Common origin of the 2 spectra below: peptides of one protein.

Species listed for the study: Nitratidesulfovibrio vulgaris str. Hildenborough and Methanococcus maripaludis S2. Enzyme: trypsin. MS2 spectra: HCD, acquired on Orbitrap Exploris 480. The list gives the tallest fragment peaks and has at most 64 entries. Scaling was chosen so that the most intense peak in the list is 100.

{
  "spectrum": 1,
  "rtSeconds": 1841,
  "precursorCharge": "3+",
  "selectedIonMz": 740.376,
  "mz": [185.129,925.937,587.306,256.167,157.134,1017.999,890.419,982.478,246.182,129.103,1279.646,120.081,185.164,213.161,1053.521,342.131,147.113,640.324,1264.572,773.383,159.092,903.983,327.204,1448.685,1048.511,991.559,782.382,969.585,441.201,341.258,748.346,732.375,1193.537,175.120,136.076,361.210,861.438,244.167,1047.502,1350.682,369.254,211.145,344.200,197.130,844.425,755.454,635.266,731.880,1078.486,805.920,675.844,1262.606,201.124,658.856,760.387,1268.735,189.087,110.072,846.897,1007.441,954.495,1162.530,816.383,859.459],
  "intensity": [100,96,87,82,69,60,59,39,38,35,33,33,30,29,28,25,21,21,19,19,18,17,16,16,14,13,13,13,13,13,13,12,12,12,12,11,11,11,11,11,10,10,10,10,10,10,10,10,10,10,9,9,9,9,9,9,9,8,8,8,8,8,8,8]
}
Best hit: LAALASEERTEGFAWPEDVK, probability 0.99
Ions assigned: 120.081 F immonium | 129.103 y1-H2O | 147.113 y1 | 157.134 a2 | 159.092 W immonium | 185.129 b2 | 246.182 y2 | 256.167 b3 | 327.204 internal-AALA | 341.258 a4 | 342.131 internal-PED | 361.210 y3 | 369.254 b4 | 441.201 internal-PEDV | 587.306 y5 | 773.383 y6 | 782.382 y13 2+ | 844.425 y7 | 846.897 y14 2+ | 890.419 y15 2+ | 925.937 y16 2+ | 982.478 y17 2+ | 1017.999 y18 2+ | 1048.511 y9 | 1053.521 y19 2+
Likely co-fragmented peptide: IGFDGELIDTDER (2+, m/z 740.35): 175.120 y1 | 635.266 y5 | 748.346 y6 | 861.438 y7 | 1047.502 y9 | 1162.530 y10

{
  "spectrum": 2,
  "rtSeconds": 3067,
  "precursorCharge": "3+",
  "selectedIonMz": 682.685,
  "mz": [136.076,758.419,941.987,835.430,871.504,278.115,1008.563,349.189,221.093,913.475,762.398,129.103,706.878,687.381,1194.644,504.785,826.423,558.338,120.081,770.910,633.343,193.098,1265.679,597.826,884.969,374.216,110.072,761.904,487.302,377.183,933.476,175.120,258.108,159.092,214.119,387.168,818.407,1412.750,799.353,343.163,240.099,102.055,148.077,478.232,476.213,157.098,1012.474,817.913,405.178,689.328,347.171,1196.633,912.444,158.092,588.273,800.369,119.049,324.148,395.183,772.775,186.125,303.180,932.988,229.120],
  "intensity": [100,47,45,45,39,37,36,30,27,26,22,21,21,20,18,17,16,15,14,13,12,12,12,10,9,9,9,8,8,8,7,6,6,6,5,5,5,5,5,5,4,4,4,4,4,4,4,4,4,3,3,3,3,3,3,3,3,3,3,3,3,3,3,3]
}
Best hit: YGGVEQFAWHLAEALAQR, probability 0.99
Ions assigned: 102.055 E immonium | 110.072 H immonium | 120.081 F immonium | 129.103 internal-GV-CO | 136.076 Y immonium | 157.098 internal-GV | 158.092 y1-NH3 | 159.092 W immonium | 175.120 y1 | 193.098 a2 | 214.119 internal-GGV | 221.093 b2 | 229.120 internal-VE | 240.099 internal-EQ-H2O | 258.108 internal-EQ | 278.115 b3 | 303.180 y2 | 324.148 internal-WH | 343.163 internal-GGVE | 347.171 internal-QFA | 349.189 a4 | 374.216 y3 | 377.183 b4 | 387.168 internal-EQF-H2O | 395.183 internal-AWH | 405.178 internal-EQF | 476.213 internal-EQFA | 487.302 y4 | 504.785 y9 2+ | 558.338 y5 | 588.273 b10 2+ | 597.826 y10 2+ | 633.343 y11 2+ | 687.381 y6 | 706.878 y12 2+ | 758.419 y7 | 761.904 y13-H2O 2+ | 762.398 y13-NH3 2+ | 770.910 y13 2+ | 826.423 y14-H2O 2+ | 835.430 y14 2+ | 871.504 y8 | 884.969 y15 2+ | 913.475 y16 2+ | 932.988 y17-H2O 2+ | 933.476 y17-NH3 2+ | 941.987 y17 2+ | 1008.563 y9 | 1194.644 y10 | 1265.679 y11 | 1412.750 y12

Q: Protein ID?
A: Glycosyl transferase, group 1 family protein (DVU_2635, Q728G8, Nitratidesulfovibrio vulgaris).

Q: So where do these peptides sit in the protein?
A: YGGVEQFAWHLAEALAQR (16-33), LAALASEERTEGFAWPEDVK (337-356).

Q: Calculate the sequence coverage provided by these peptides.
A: Coverage: 38 of 377 residues, 10%.